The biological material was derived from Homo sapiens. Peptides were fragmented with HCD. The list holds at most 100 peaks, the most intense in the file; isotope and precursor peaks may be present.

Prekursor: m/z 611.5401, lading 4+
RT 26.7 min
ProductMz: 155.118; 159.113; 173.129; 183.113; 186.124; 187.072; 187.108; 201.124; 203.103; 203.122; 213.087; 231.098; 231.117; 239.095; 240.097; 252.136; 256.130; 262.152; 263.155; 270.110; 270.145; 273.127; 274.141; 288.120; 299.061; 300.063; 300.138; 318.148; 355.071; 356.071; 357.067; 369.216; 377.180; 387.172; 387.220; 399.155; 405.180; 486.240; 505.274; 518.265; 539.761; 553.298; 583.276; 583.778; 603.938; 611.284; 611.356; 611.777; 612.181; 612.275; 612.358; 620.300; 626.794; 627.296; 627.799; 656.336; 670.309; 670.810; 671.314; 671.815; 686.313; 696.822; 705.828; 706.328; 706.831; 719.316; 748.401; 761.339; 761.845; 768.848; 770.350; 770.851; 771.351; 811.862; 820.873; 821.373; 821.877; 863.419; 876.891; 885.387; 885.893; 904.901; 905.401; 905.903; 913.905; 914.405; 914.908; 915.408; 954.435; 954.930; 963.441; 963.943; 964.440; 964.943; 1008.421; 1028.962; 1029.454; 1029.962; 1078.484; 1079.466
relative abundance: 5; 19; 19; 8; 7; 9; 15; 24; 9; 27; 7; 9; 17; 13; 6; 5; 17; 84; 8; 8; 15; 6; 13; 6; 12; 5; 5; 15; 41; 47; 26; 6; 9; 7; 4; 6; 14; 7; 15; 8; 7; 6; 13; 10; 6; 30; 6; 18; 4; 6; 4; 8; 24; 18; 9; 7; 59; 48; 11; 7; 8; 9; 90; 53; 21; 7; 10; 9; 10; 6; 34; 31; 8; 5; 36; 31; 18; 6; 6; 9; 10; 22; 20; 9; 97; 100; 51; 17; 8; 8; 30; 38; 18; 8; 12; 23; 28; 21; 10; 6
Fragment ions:
262.15,y2
377.18,y3
505.27,y4
620.30,y5
748.40,y6
863.42,y7
539.76,y9++
583.28,y10++
626.79,y11++
670.31,y12++
705.83,y13++
770.35,y14++
820.87,y15++
885.39,y16++
913.91,y17++
963.44,y18++
1028.96,y19++
686.31,y19+++
1078.48,y20++
201.12,b2
387.22,b4
518.27,b5
696.82,y13-H2O++
761.34,y14-H2O++
811.86,y15-H2O++
876.89,y16-NH3++
904.90,y17-H2O++
954.44,y18-H2O++
183.11,b2-H2O
270.15,b3-H2O
369.22,b4-H2O
173.13,a2
159.11,internal SV-CO
187.07,internal GE
187.11,internal SV
203.10,internal ET-CO
203.12,internal VM-CO
213.09,internal ET-H2O
231.10,internal ET
231.12,internal VM
256.13,internal SSV-H2O
270.11,internal GET-H2O
274.14,internal SSV
288.12,internal GET
300.14,internal SVM-H2O
318.15,internal SVM
405.18,internal SSVM
263.16,y2 M+1
583.78,y10++ M+1
627.30,y11++ M+1
627.80,y11++ M+2
670.81,y12++ M+1
671.31,y12++ M+2
671.82,y12++ M+3
706.33,y13++ M+1
706.83,y13++ M+2
761.85,y14-H2O++ M+1
770.85,y14++ M+1
771.35,y14++ M+2
821.37,y15++ M+1
821.88,y15++ M+2
885.89,y16++ M+1
905.40,y17-H2O++ M+1
905.90,y17-H2O++ M+2
914.41,y17++ M+1
914.91,y17++ M+2
915.41,y17++ M+3
954.93,y18-H2O++ M+1
963.94,y18++ M+1
964.44,y18++ M+2
964.94,y18++ M+3
1029.45,y19++ M+1
1029.96,y19++ M+2
Likeliest peptide: ISSVMVGETEASSSSQDKDKDSR [99%]
Modified residues: none; Calculated mass: 2442.1180 Da; Mass error: +5.4 ppm; Protein match: Serine/threonine-protein phosphatase 4 regulatory subunit 2 (PPP4R2, Q9NY27); Location: 268-290; Organism: Homo sapiens; Observed mass: 2442.131 Da; Order taken from the database: I1-S2, S15-Q16, S22-R23